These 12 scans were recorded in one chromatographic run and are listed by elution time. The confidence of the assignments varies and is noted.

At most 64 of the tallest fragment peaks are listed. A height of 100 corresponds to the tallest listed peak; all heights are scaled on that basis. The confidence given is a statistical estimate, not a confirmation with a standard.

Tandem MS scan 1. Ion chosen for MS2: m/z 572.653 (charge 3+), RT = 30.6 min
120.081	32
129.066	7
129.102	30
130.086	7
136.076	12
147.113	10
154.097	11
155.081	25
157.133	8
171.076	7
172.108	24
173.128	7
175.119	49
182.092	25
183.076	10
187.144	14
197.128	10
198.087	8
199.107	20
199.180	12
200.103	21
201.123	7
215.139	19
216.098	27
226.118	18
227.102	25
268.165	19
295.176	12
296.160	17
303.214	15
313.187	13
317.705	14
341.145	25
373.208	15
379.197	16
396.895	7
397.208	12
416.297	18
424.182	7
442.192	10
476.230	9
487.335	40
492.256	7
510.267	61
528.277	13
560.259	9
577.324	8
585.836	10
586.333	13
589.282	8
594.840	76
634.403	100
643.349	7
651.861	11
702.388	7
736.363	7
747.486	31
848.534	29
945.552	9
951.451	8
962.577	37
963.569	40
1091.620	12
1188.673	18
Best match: QAITNPQ[Deamidated]NTLFAIKR
Match confidence: more likely than not
Could also be: QAITNPQN[Deamidated]TLFAIKR - less likely
Species: Aliivibrio salmonicida
Annotation for the first candidate:
ion	m/z
y_1	175.119
y_2	303.214
y_3	416.297
y_4	487.335
y_5	634.403
y_5(2+)	317.705
y_6	747.486
y_7	848.534
y_8	962.577
y_9	1091.620
y_10	1188.673
y_10(2+)	594.840
y_11(2+)	651.861
y_12(2+)	702.388
b_2	200.103
b_3	313.187
b_5	528.277
y_8-17	945.552
y_10-18(2+)	585.836
y_11-17(2+)	643.349
b_2-18	182.092
b_2-17	183.076
b_3-18	295.176
b_3-17	296.160
b_4-17	397.208
b_5-18	510.267
b_7-18	736.363
b_9-18	951.451
a_2	172.108
internal IT-28	187.144
internal IT-18	197.128
internal TN-18	198.087
internal PQ[Deamidated]-28	199.107
internal IT	215.139
internal TN	216.098
internal PQ[Deamidated]	227.102
internal NPQ[Deamidated]	341.145
internal TNPQ[Deamidated]	442.192
F immonium	120.081
y_10-18(2+) 13C	586.333

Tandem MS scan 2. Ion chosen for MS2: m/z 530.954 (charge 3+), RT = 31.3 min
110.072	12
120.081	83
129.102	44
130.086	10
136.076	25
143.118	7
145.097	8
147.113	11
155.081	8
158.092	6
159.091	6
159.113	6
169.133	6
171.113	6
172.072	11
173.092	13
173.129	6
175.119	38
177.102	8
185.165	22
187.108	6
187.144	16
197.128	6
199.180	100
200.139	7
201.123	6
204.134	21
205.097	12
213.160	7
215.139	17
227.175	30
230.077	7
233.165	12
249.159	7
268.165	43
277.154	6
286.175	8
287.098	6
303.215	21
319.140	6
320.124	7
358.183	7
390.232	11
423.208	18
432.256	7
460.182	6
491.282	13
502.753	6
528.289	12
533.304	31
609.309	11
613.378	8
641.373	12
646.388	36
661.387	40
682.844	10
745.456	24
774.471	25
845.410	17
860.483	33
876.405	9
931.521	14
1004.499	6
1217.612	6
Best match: LLFGN[Deamidated]NADVITEKR
Match confidence: about even
Could also be: LLFGNN[Deamidated]ADVITEKR - about even
Species: Aliivibrio salmonicida
Annotation for the first candidate:
ion	m/z
y_1	175.119
y_2	303.215
y_3	432.256
y_4	533.304
y_5	646.388
y_6	745.456
y_7	860.483
y_8	931.521
y_11	1217.612
y_11(2+)	609.309
y_12(2+)	682.844
b_2	227.175
y_1-17	158.092
a_2	199.180
internal FG-28	177.102
internal VI-28	185.165
internal IT-28	187.144
internal IT-18	197.128
internal FG	205.097
internal VI	213.160
internal IT	215.139
internal N[Deamidated]N	230.077
internal GN[Deamidated]N	287.098
internal FGN[Deamidated]	320.124
F immonium	120.081

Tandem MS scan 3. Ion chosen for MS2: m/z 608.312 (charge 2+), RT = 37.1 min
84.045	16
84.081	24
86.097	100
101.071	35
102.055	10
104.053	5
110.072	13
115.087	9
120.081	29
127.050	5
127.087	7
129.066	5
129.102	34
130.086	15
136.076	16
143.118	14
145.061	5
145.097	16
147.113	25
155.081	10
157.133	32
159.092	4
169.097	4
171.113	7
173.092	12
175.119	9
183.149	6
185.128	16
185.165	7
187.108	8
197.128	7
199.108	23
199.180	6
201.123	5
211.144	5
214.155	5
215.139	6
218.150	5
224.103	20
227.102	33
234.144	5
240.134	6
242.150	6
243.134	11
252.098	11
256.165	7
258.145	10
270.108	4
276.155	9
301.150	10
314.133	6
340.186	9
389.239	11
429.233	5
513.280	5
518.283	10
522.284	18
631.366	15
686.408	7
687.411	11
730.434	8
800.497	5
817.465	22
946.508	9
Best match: N[Deamidated]GPESVIELEK
Match confidence: almost certain
Could also be: none
Modifications: deamidation on N1 | Species: Aliivibrio salmonicida
Annotation:
ion	m/z
y_1	147.113
y_2	276.155
y_3	389.239
y_4	518.283
y_5	631.366
y_6	730.434
y_7	817.465
y_8	946.508
y_9(2+)	522.284
b_3	270.108
y_1-18	129.102
y_1-17	130.086
y_2-18	258.145
y_9-18(2+)	513.280
b_3-18	252.098
a_2	145.061
internal PES	314.133
internal ESVI	429.233
E-18 immonium	84.045
K-17 immonium	84.081
L/I immonium	86.097
E immonium	102.055

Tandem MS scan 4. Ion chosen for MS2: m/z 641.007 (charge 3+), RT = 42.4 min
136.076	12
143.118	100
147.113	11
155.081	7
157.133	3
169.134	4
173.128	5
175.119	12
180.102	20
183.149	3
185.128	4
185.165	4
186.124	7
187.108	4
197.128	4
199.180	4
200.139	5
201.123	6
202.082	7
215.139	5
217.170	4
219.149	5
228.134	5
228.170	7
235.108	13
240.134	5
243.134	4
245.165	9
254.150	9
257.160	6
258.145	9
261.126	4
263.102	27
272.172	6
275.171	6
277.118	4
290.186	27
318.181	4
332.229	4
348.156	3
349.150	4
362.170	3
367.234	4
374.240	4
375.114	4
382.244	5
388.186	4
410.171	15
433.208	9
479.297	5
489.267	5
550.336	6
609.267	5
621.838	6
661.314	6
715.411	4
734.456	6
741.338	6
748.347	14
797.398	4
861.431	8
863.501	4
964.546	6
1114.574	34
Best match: [Carbamidomethyl]-IFDFVKPGVISGDDVQK
Match confidence: more likely than not
Could also be: none
Annotation:
ion	m/z
y_1	147.113
y_2	275.171
y_3	374.240
y_4	489.267
y_6	661.314
y_7	748.347
y_8	861.431
y_11	1114.574
y_12(2+)	621.838
b_2	318.181
b_3	433.208
y_2-18	257.160
y_2-17	258.145
a_1	143.118
a_2	290.186
internal PG	155.081
internal IS-28	173.128
internal VQ-28	200.139
internal IS	201.123
internal VQ	228.134
internal VK	228.170
internal FD-28	235.108
internal PGV	254.150
internal FD	263.102
internal DFV	362.170
internal PGVI	367.234
internal SGDD	375.114
internal VKPG	382.244
internal FDF	410.171

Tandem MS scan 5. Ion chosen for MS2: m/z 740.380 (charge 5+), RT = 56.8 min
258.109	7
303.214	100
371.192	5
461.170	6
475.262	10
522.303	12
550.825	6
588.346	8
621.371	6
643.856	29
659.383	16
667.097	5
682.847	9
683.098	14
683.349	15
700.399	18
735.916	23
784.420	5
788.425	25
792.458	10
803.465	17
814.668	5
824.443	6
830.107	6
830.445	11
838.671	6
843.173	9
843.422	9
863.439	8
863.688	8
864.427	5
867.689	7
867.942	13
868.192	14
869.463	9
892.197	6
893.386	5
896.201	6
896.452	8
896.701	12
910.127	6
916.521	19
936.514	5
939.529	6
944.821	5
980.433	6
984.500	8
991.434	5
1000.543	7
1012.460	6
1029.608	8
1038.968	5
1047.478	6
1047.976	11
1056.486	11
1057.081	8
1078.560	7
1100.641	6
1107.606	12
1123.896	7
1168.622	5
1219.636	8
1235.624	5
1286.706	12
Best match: INVDGDLHIDDHHTIEDTALALGEALKEALGDKR as its M+3 isotope
Match confidence: highly likely
Could also be: none
Modifications: none | Species: Aliivibrio salmonicida
Annotation:
ion	m/z
y_2	303.214
y_4	475.262
y_5	588.346
y_6	659.383
y_7	788.425
y_8	916.521
y_9	1029.608
y_10	1100.641
y_10(2+)	550.825
y_12	1286.706
y_12(2+)	643.856
y_13(2+)	700.399
y_14(2+)	735.916
y_15(2+)	792.458
y_19(2+)	1000.543
y_20(2+)	1057.081
y_21(2+)	1107.606
y_22(3+)	784.420
y_23(3+)	830.107
b_8	864.427
b_19(2+)	1056.486
b_18-17(2+)	1012.460
b_19-18(2+)	1047.478
b_19-17(2+)	1047.976
internal GEA	258.109
internal ALGE	371.192
y_23(3+) 13C	830.445

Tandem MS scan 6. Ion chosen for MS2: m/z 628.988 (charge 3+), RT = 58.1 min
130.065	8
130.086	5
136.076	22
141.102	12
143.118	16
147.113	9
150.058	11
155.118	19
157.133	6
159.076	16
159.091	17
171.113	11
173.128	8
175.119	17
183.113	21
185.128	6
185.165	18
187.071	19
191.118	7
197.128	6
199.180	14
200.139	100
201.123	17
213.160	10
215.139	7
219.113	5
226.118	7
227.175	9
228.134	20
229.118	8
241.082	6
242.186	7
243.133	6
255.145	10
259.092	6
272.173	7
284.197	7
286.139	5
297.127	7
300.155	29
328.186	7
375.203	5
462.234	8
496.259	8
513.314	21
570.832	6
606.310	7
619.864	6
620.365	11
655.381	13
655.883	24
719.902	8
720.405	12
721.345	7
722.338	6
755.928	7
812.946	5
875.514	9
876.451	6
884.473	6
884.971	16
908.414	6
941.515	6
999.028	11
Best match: NIFDKASIEEQLKAFM as its M+1 isotope
Match confidence: less likely
Could also be: NIFDKASIEEQ[Deamidated]LKAFM - less likely
Annotation for the first candidate:
ion	m/z
y_1	150.058
y_2	297.127
y_4	496.259
b_2	228.134
b_3	375.203
y_15-18(2+)	876.451
a_2	200.139
internal FDKA	462.234

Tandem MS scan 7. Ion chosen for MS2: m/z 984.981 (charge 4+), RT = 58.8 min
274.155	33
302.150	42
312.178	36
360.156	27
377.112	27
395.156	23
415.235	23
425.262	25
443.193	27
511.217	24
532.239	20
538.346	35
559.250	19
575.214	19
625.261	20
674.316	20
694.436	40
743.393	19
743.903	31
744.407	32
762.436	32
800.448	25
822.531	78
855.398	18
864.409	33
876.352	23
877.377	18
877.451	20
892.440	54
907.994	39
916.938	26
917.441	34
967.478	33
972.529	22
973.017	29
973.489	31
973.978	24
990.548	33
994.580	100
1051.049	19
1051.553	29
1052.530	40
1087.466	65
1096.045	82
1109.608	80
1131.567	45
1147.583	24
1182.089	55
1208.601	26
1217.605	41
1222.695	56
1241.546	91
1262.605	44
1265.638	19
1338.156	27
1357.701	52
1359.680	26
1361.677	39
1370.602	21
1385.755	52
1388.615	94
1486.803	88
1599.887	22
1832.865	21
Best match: LGAN[Deamidated]GYFTFDPGFLATASC[Carbamidomethyl]ESQITYIDGDKGVLLHR as its M+2 isotope
Match confidence: highly likely
Could also be: none
Modifications: deamidation on N4 and carbamidomethylation on C19 | Species: Aliivibrio salmonicida
Annotation:
ion	m/z
y_2	312.178
y_3	425.262
y_4	538.346
y_6	694.436
y_7	822.531
y_9	994.580
y_10	1109.608
y_11	1222.695
y_12	1385.755
y_13	1486.803
y_13(2+)	743.903
y_14	1599.887
y_14(2+)	800.448
y_16(2+)	907.994
y_18(2+)	1052.530
y_19(2+)	1096.045
y_20(2+)	1131.567
y_21(2+)	1182.089
y_22(2+)	1217.605
b_10	1087.466
b_12	1241.546
b_13	1388.615
y_22-18(2+)	1208.601
y_23-17(2+)	1265.638
b_6-18	559.250
b_13-18	1370.602
internal PGF	302.150
internal FDP	360.156
internal SC[Carbamidomethyl]E	377.112
internal PGFL	415.235
internal FTFD	511.217
y_13(2+) 13C	744.407

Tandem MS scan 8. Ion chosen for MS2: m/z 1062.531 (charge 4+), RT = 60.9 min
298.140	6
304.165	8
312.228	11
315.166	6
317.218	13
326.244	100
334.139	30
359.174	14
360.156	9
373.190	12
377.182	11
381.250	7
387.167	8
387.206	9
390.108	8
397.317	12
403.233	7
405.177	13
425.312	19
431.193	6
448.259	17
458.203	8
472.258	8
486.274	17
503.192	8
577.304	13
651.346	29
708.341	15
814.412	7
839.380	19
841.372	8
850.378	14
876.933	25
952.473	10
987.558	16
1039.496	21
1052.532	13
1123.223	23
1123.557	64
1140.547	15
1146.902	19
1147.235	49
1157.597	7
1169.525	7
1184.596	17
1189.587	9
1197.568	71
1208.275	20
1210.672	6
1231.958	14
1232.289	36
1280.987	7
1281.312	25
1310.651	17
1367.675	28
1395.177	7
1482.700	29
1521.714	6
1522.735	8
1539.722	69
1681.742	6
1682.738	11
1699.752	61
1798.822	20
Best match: FEGAFAALAPDLHVIAPWREWDLVSREEC[Carbamidomethyl]LDYLAER as its M+2 isotope
Match confidence: highly likely
Could also be: none
Modifications: carbamidomethylation on C29 | Species: Aliivibrio salmonicida
Annotation:
ion	m/z
y_2	304.165
y_5	651.346
y_8	1039.496
y_14(2+)	876.933
y_25(3+)	1052.532
y_27(3+)	1123.223
y_28(3+)	1146.902
y_29(3+)	1184.596
y_30(3+)	1208.275
y_31(3+)	1231.958
y_32(3+)	1280.987
b_3	334.139
b_4	405.177
y_22-17(2+)	1395.177
b_4-18	387.167
a_4	377.182
internal VIAP	381.250
internal FAAL	403.233
y_27(3+) 13C	1123.557
y_28(3+) 13C	1147.235
y_31(3+) 13C	1232.289
y_32(3+) 13C	1281.312

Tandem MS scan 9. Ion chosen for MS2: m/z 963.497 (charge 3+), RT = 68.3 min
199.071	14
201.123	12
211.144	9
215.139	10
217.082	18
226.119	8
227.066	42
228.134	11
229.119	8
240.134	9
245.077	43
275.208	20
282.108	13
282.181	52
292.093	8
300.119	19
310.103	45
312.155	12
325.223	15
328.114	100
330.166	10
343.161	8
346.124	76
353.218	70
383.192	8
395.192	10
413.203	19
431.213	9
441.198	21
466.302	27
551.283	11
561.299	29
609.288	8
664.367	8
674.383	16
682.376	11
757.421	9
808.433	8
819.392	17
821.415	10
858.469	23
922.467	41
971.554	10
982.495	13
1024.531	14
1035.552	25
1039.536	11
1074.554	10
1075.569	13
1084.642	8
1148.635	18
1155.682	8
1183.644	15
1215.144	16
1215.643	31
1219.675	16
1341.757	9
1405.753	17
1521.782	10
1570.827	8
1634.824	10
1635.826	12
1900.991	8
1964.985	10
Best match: EDTLPALAISELNDWALITM[Oxidation]IGNDKK as its M+1 isotope
Match confidence: almost certain
Could also be: none
Modifications: oxidation on M20 | Species: Aliivibrio salmonicida
Annotation:
ion	m/z
y_2	275.208
y_5	561.299
y_6	674.383
y_7	821.415
y_8	922.467
y_9	1035.552
y_10	1148.635
y_11	1219.675
y_12	1405.753
y_14	1634.824
y_17(2+)	982.495
y_19(2+)	1074.554
y_22(2+)	1215.144
b_2	245.077
b_3	346.124
y_7-64	757.421
y_8-64	858.469
y_9-64	971.554
y_10-64	1084.642
y_11-64	1155.682
y_12-64	1341.757
y_14-64	1570.827
b_2-18	227.066
b_3-18	328.114
b_4-18	441.198
b_6-18	609.288
a_2	217.082
internal IS	201.123
internal LP	211.144
internal TL	215.139
internal LN	228.134
internal LPA	282.181
internal DTL-18	312.155
internal DTL	330.166
internal LND	343.161
internal PALA	353.218
internal PALAI	466.302
y_22(2+) 13C	1215.643
y_14 13C	1635.826

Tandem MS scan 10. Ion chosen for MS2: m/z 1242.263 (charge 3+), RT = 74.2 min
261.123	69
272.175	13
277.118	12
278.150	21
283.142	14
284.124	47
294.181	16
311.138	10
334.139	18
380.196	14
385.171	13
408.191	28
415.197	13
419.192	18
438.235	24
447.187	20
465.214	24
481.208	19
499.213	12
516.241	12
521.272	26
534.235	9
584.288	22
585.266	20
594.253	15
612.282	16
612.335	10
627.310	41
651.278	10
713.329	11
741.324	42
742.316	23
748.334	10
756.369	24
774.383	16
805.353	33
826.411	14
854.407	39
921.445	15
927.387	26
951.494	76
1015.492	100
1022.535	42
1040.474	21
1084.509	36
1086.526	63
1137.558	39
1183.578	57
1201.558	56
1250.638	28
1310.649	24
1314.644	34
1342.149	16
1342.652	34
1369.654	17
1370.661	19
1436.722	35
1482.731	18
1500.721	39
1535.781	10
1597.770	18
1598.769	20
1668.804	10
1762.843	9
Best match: DAPYFGFEIPGETNKFFYVWLDAPIGYM[Oxidation]GSFK as its M+2 isotope
Match confidence: almost certain
Could also be: none
Modifications: oxidation on M28 | Species: Aliivibrio salmonicida
Annotation:
ion	m/z
y_2	294.181
y_4	438.235
y_5	585.266
y_6	748.334
y_7	805.353
y_9	1015.492
y_10	1086.526
y_11	1201.558
y_12	1314.644
y_13	1500.721
y_15	1762.843
y_23(2+)	1342.149
b_3	284.124
b_4	447.187
b_5	594.253
b_6	651.278
b_8	927.387
b_9	1040.474
y_5-64	521.272
y_9-64	951.494
y_10-64	1022.535
y_11-64	1137.558
y_12-64	1250.638
y_13-64	1436.722
y_14-64	1535.781
a_4	419.192
internal GFE	334.139
internal PGET	385.171
internal PYF	408.191
internal WLD	415.197
internal PYFG	465.214
internal FGFE	481.208
internal PGETN	499.213
internal PYFGF	612.282
internal PGETNK	627.310
internal PYFGFE	741.324
y_23(2+) 13C	1342.652

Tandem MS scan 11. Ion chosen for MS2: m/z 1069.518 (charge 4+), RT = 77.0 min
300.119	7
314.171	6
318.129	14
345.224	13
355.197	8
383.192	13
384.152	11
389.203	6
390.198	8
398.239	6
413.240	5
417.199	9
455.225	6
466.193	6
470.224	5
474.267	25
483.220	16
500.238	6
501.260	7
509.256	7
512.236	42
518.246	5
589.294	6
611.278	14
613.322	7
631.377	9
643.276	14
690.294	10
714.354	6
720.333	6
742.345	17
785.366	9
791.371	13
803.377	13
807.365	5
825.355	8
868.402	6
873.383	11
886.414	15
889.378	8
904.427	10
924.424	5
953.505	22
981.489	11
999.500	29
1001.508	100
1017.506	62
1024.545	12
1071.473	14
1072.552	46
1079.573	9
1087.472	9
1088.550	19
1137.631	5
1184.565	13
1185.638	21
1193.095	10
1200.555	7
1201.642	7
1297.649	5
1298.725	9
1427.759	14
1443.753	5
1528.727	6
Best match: TTDVTGDITLPEGVEMVMPGDNVQM[Oxidation]TVELIAPIAMDEGLR as its M+1 isotope
Match confidence: about even
Could also be: TTDVTGDITLPEGVEMVMPGDN[Deamidated]VQM[Oxidation]TVELIAPIAMDEGLR - less likely; TTDVTGDITLPEGVEMVM[Oxidation]PGDNVQMTVELIAPIAMDEGLR as its M+1 isotope - less likely; TTDVTGDITLPEGVEM[Oxidation]VMPGDNVQMTVELIAPIAMDEGLR as its M+1 isotope - less likely
Annotation for the first candidate:
ion	m/z
y_3	345.224
y_4	474.267
y_5	589.294
y_6	720.333
y_7	791.371
y_9	1001.508
y_9(2+)	501.260
y_10	1072.552
y_11	1185.638
y_12	1298.725
y_13	1427.759
y_22(2+)	1193.095
b_3	318.129
b_4	417.199
b_5	518.246
b_7	690.294
b_8	803.377
b_9	904.427
b_10	1017.506
b_15	1528.727
b_3-18	300.119
b_5-18	500.238
b_8-18	785.366
b_9-18	886.414
b_10-18	999.500
a_4	389.203
internal PEGV	383.192
internal PGDN	384.152
internal PGDNV	483.220
internal PEGVE	512.236
internal PGDNVQ	611.278
internal PEGVEM	643.276

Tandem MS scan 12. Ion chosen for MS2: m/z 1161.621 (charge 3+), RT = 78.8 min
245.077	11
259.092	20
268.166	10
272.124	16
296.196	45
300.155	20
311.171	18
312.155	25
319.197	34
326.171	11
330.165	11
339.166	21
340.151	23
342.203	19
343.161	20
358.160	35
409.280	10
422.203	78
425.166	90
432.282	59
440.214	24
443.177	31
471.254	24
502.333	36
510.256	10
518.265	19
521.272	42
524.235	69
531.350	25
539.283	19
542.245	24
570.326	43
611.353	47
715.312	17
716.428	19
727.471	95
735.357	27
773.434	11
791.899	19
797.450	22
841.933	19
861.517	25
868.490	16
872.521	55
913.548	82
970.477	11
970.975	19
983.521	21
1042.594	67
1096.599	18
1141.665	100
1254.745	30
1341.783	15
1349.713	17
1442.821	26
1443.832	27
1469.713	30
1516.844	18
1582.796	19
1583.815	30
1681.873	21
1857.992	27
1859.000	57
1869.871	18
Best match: KAAEAVGGIADLEDELVEEVTSLVEWPVVLTAK as its M+2 isotope
Match confidence: almost certain
Could also be: none
Modifications: none | Species: Aliivibrio salmonicida
Annotation:
ion	m/z
y_3	319.197
y_4	432.282
y_5	531.350
y_7	727.471
y_8	913.548
y_9	1042.594
y_10	1141.665
y_11	1254.745
y_12	1341.783
y_13	1442.821
b_5	471.254
b_6	570.326
b_9	797.450
b_10	868.490
b_11	983.521
b_12	1096.599
b_15	1469.713
b_15(2+)	735.357
b_16	1582.796
b_16(2+)	791.899
b_17	1681.873
b_19(2+)	970.477
internal ED	245.077
internal EE	259.092
internal AAE	272.124
internal PVV	296.196
internal EAV	300.155
internal EVT-18	312.155
internal EVT	330.165
internal DLE-18	340.151
internal ELV	342.203
internal AAEA	343.161
internal DLE	358.160
internal PVVL	409.280
b_19(2+) 13C	970.975
y_13 13C	1443.832

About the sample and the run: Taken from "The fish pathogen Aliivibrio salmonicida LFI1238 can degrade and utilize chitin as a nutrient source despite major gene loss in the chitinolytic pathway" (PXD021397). The biological source of the sample is Aliivibrio salmonicida LFI1238. Conditions of this sample: strain: LFI1238; medium: minimal medium with 1% beta-chitin as sole carbon source; time: mid-exponential phase. Cleaved with trypsin. Instrument and fragmentation method: Q Exactive, HCD.